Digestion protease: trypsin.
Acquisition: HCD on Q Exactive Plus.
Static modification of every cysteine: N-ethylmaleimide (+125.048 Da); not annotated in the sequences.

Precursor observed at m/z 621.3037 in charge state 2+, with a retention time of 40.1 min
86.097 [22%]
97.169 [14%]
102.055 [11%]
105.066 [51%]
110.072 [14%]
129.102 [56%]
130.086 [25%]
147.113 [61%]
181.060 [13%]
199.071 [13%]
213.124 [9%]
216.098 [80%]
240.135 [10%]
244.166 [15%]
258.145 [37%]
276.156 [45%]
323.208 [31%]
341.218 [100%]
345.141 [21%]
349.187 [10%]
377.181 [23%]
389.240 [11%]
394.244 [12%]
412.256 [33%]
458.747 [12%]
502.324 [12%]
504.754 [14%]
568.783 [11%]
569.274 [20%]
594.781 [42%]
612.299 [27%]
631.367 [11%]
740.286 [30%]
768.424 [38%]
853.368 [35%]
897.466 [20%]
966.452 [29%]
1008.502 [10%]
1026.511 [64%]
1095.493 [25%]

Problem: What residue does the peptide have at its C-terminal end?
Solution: Lysine, i.e. K.

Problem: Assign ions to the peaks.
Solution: y_1 147.113; y_2 276.156; y_3 389.240; y_4 502.324; y_5 631.367; y_6 768.424; y_7 897.466; y_8 1026.511; b_2 216.098; b_3 345.141; b_6 740.286; b_7 853.368; b_8 966.452; b_9 1095.493; y_1-H2O 129.102; y_1-NH3 130.086; y_2-H2O 258.145; y_8-H2O 1008.502; y_8-H2O++ 504.754; y_9-H2O++ 568.783; y_9-NH3++ 569.274; b_2-NH3 199.071; precursor-H2O++ 612.299; imm L/I 86.097; imm E 102.055; imm H 110.072

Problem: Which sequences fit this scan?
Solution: SQEEHELIEK
Chance of being right: 0.99

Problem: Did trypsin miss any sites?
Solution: No missed sites.

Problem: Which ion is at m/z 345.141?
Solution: Peak at m/z 345.141, assigned b_3: the first 3 residues (SQE), charge 1+.

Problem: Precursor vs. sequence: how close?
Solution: The mass error is -0.6 ppm, as the calculated m/z is 621.3040.